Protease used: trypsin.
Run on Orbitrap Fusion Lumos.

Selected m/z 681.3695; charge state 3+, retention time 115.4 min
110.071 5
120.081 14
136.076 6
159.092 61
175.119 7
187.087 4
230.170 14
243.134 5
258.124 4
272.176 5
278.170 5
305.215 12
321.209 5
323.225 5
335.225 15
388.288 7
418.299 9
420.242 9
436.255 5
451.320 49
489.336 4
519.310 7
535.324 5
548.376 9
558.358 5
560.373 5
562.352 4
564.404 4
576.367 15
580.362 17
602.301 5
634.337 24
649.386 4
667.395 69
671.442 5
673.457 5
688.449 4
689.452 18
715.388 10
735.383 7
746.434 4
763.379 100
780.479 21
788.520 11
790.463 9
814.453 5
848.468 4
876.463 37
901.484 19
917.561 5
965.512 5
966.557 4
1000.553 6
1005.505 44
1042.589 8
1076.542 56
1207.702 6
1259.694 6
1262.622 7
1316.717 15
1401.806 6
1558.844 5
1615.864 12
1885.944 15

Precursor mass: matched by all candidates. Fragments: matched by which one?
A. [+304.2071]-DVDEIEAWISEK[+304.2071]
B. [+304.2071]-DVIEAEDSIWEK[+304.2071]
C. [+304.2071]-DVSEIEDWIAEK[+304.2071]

[+304.2071]-DVDEIEAWISEK[+304.2071], choice A.

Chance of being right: 99%
Marked peaks: 451.320 is y1 +K[+304.2071] | 580.362 is y2 +E | 667.395 is y3 +S | 780.479 is y4 +I | 966.557 is y5 +W | 420.242 is b1 +[+304.2071]-D | 519.310 is b2 +V | 634.337 is b3 +D | 763.379 is b4 +E | 876.463 is b5 +I | 1005.505 is b6 +E | 1076.542 is b7 +A | 1262.622 is b8 +W | 562.352 is y2-H2O | 649.386 is y3-H2O | 735.383 is a4 | 848.468 is a5 | 243.134 is int. EI | 258.124 is int. AW | 159.092 is immonium W | 305.215 is intact tag